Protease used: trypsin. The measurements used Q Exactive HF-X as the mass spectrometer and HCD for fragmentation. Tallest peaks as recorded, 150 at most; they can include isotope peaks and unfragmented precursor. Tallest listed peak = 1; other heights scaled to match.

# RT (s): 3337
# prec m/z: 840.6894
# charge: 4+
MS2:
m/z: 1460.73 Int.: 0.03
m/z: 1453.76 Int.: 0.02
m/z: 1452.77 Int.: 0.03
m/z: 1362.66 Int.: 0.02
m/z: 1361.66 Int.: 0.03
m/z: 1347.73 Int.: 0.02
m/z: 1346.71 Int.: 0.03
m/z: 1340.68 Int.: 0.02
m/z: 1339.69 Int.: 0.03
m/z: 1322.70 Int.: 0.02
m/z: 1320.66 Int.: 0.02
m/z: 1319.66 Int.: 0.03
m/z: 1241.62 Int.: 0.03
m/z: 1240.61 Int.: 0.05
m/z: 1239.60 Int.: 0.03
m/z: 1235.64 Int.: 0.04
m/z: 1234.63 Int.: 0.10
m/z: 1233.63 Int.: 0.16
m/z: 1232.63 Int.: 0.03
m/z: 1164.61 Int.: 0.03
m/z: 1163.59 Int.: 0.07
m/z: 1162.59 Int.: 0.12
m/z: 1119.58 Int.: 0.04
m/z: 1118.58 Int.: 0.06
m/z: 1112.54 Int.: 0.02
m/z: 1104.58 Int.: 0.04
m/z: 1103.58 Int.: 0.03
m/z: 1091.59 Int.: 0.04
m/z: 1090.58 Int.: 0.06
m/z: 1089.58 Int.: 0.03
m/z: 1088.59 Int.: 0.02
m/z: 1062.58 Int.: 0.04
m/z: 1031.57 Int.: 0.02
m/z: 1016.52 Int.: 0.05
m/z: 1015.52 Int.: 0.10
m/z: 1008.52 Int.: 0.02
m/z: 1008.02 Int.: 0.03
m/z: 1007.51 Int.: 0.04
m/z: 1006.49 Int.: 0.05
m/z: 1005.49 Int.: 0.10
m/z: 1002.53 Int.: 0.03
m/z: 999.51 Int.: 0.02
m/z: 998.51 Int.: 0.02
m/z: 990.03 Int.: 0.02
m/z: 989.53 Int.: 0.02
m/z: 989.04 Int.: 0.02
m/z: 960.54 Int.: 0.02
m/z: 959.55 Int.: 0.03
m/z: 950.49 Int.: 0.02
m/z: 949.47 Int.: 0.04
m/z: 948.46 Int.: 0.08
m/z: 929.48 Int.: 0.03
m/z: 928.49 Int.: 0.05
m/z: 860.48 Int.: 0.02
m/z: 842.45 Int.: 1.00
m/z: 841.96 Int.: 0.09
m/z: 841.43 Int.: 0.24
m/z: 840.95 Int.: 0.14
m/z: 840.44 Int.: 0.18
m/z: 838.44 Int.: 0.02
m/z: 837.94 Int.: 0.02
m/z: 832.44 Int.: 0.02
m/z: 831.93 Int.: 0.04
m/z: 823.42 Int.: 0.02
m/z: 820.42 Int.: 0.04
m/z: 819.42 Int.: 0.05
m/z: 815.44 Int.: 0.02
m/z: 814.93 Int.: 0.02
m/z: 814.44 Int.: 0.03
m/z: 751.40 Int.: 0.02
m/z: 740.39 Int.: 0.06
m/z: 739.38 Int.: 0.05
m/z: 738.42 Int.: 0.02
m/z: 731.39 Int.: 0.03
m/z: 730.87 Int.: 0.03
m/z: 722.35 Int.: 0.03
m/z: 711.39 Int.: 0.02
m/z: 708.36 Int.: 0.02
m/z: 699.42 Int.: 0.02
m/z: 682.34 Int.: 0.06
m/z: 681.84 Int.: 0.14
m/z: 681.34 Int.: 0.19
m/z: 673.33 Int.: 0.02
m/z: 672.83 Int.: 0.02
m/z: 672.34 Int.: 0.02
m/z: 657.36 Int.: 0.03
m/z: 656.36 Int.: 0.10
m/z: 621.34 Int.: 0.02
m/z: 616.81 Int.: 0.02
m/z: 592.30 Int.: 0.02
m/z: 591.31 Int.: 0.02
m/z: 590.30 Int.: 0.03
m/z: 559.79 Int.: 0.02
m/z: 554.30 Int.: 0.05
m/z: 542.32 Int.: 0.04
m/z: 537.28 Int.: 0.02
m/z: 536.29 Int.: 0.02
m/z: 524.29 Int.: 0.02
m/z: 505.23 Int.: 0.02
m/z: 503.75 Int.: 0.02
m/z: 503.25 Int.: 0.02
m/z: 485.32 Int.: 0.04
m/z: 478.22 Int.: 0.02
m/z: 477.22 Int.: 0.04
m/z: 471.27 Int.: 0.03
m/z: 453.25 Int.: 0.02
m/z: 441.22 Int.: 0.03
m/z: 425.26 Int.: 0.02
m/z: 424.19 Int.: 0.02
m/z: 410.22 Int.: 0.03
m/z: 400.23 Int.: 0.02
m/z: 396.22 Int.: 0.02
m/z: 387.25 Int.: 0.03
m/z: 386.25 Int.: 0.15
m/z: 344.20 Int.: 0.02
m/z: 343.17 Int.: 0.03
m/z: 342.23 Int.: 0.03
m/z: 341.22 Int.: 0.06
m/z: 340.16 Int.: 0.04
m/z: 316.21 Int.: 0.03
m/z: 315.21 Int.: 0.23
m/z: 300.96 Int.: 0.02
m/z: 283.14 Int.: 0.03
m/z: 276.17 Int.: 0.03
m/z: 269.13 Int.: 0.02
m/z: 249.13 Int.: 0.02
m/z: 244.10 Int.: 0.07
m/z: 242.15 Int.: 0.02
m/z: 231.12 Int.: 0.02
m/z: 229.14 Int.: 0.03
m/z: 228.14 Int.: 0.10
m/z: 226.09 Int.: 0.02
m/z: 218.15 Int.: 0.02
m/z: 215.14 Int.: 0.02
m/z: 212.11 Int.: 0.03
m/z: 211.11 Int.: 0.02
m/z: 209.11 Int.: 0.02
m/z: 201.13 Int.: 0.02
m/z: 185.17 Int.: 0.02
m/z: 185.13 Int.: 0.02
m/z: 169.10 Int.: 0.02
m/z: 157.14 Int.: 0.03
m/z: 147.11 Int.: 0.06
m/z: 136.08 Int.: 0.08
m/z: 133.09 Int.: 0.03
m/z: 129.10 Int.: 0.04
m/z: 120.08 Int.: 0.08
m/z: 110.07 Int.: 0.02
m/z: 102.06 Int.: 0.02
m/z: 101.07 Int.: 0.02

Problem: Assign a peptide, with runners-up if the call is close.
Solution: RAATAANYEGLNEVLTGPNAIAFSNDDVVAPAK
Reliability: firm, 99%

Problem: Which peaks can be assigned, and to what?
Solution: E immonium at 102.06 | F immonium at 120.08 | y1-H2O at 129.10 | Y immonium at 136.08 | y1 at 147.11 | AI-CO internal at 157.14 | AP internal at 169.10 | AI internal at 185.13 | y2-NH3 at 201.13 | PN internal at 212.11 | LT internal at 215.14 | y2 at 218.15 | NE-H2O internal at 226.09 | LN internal at 228.14 | LN internal isotope at 229.14 | NE internal at 244.10 | GPN internal at 269.13 | PNA internal at 283.14 | y3 at 315.21 | y3 isotope at 316.21 | GPNA internal at 340.16 | NEV internal at 343.17 | y4 at 386.25 | y4 isotope at 387.25 | b4 at 400.23 | b8++ at 410.22 | b5 at 471.27 | y5 at 485.32 | b10++ at 503.25 | b10++ isotope at 503.75 | b6 at 542.32 | b11++ at 559.79 | b12++ at 616.81 | b7 at 656.36 | b7 isotope at 657.36 | b13-H2O++ at 672.34 | b13-NH3++ at 672.83 | b13-NH3++ isotope at 673.33 | b13++ at 681.34 | b13++ isotope at 681.84 | b13++ 2nd isotope at 682.34 | y7 at 699.42 | b14-NH3++ at 722.35 | b14++ at 730.87 | y8 at 814.44 | y16++ at 814.93 | y16++ isotope at 815.44 | b8 at 819.42 | b8 isotope at 820.42 | b16++ at 837.94 | b16++ isotope at 838.44 | y9 at 928.49 | y9 isotope at 929.48 | b9 at 948.46 | b9 isotope at 949.47 | y19++ at 950.49 | y10-NH3 at 998.51 | y10-NH3 isotope at 999.51 | b10 at 1005.49 | b10 isotope at 1006.49 | b20++ at 1007.51 | b20++ isotope at 1008.02 | b20++ 2nd isotope at 1008.52 | y10 at 1015.52 | y10 isotope at 1016.52 | b22-H2O++ at 1090.58 | b11 at 1118.58 | b11 isotope at 1119.58 | y11 at 1162.59 | y11 isotope at 1163.59 | y11 2nd isotope at 1164.61 | b12 at 1232.63 | y12 at 1233.63 | y12 isotope at 1234.63 | y12 2nd isotope at 1235.64 | y13 at 1346.71 | b13 at 1361.66 | b13 isotope at 1362.66 | b14 at 1460.73

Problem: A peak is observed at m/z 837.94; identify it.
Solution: The signal at m/z 837.94 is annotated b16++: the first 16 residues (RAATAANYEGLNEVLT), charge 2+.

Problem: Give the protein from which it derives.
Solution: Large ribosomal subunit protein uL10 (rplJ, A0A1D2L463, Brochothrix thermosphacta), residues 64 to 96.